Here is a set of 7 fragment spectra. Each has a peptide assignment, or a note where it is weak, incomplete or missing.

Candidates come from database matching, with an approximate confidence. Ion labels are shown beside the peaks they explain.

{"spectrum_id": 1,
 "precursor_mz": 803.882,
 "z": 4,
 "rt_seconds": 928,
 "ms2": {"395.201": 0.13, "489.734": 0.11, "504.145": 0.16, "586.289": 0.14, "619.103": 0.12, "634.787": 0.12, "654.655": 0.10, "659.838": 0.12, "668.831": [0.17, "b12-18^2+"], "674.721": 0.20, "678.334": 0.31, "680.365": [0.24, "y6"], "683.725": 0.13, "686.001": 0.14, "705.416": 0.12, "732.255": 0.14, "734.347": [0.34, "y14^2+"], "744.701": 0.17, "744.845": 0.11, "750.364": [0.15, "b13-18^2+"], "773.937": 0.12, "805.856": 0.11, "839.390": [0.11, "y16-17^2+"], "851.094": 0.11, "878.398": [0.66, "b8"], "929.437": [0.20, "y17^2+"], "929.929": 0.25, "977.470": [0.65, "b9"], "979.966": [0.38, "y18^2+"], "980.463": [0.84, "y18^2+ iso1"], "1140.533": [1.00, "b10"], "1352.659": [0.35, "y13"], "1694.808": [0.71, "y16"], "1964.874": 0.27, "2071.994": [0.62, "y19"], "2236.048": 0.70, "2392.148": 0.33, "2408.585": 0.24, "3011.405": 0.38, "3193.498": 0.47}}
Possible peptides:
1. RTVDEGYGVYLTYNLDGGDRTADVSAFTR selected as M+1 - fair
2. RTVDEGYGVYLTYN(deam)LDGGDRTADVSAFTR - speculative
The 1 Da shift has two readings: isotope or deamidation.

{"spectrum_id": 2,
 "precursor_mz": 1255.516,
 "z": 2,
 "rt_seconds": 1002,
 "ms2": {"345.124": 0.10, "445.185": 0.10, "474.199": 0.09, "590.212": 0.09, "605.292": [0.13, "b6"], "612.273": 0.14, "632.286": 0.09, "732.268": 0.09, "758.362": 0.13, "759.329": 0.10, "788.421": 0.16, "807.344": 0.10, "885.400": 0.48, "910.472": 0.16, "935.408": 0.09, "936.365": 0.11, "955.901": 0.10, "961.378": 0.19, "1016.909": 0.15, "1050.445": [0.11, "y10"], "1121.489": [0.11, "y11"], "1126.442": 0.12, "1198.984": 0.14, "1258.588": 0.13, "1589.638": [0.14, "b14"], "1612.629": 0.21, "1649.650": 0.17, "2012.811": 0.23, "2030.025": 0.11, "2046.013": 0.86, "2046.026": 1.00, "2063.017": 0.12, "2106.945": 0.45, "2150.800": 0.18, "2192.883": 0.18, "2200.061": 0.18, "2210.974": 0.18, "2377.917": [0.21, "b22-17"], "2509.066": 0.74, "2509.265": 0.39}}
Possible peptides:
1. YGLDGVDFDDEYAEYGNNGTAQP - tentative

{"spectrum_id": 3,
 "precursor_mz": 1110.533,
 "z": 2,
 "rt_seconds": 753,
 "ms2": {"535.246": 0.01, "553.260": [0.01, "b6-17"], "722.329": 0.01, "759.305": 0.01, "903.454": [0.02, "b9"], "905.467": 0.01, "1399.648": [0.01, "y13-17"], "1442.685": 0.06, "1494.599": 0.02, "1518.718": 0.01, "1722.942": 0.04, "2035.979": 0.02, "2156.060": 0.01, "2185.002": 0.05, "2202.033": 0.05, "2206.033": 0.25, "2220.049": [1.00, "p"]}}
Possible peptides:
1. QGPTSVAYVEVNNN(-nh3)SM(ox)LNVGK - speculative
2. QGPTSVAYVEVNNNSM(ox)LN(-nh3)VGK - speculative
3. QGPTSVAYVEVN(-nh3)NNSM(ox)LNVGK - speculative
4. QGPTSVAYVEVNN(-nh3)NSM(ox)LNVGK - speculative
The fragments leave the site open.

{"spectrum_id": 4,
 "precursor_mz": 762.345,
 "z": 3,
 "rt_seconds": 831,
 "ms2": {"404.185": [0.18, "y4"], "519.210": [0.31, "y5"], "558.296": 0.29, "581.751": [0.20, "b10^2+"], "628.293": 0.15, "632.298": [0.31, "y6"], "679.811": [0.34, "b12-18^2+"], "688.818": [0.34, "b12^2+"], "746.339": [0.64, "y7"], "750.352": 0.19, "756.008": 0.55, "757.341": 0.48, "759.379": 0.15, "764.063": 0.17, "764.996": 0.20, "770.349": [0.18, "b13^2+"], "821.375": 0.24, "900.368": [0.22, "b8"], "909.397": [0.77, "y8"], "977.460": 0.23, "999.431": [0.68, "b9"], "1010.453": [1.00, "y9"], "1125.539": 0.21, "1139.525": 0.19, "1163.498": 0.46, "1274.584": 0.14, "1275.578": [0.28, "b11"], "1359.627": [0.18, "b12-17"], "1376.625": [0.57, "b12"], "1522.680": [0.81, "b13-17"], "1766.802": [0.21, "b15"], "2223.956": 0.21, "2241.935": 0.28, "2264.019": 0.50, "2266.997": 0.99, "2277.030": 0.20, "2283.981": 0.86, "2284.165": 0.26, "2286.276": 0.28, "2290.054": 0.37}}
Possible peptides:
1. RTVDEGYGVYLTYNLDGGDR with a sodium ion in place of a proton (+21.982 Da) (unlocalised) - tentative

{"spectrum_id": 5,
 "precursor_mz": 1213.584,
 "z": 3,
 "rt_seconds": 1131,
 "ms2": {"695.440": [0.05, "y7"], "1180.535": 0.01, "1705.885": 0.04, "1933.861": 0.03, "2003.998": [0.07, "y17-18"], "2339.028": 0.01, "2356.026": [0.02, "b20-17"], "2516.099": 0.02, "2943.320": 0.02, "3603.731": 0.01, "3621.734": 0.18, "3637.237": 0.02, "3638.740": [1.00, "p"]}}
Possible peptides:
1. LSYGGVDVSDKFDYAW(diox)NPYYGTWQVPGIALPK - speculative
2. LSYGGVDVSDKFDYAWNPYYGTW(diox)QVPGIALPK - speculative
The fragments leave the site open.

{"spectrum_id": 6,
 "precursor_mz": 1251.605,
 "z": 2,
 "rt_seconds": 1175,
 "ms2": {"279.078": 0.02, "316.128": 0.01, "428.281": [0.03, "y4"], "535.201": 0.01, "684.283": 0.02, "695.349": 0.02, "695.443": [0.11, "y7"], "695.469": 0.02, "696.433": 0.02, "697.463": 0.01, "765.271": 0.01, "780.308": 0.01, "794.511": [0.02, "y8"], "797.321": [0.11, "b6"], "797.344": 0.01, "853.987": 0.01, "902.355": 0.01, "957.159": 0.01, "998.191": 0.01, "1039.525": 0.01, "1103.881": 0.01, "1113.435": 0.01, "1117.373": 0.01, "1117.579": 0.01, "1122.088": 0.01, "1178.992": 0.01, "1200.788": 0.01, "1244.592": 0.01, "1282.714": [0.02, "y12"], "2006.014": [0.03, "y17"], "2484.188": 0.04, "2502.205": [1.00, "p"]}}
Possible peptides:
1. FDYAWNPYYGTW(ox)QVPGIALPK - speculative

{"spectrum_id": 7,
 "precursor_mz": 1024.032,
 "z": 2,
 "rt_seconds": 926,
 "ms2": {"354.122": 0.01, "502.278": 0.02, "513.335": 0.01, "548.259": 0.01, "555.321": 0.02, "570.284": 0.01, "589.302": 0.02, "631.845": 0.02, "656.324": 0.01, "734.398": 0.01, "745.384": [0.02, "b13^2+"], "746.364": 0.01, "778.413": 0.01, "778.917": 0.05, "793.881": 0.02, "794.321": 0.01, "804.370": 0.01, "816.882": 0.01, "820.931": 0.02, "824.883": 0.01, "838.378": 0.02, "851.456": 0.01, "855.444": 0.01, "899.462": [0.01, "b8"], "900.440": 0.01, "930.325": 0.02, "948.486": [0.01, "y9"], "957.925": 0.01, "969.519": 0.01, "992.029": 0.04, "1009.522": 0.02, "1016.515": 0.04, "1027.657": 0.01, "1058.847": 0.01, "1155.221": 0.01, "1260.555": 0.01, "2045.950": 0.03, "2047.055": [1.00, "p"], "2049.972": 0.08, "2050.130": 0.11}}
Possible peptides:
1. ANM(ox)PDKIISLYNIGPAASR - speculative
2. ARNLLSRTMNLGTVSEER - speculative

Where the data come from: Proteins were proteolysed with trypsin. The peptide ions were fragmented by CID; the mass spectrometer was timsTOF Pro.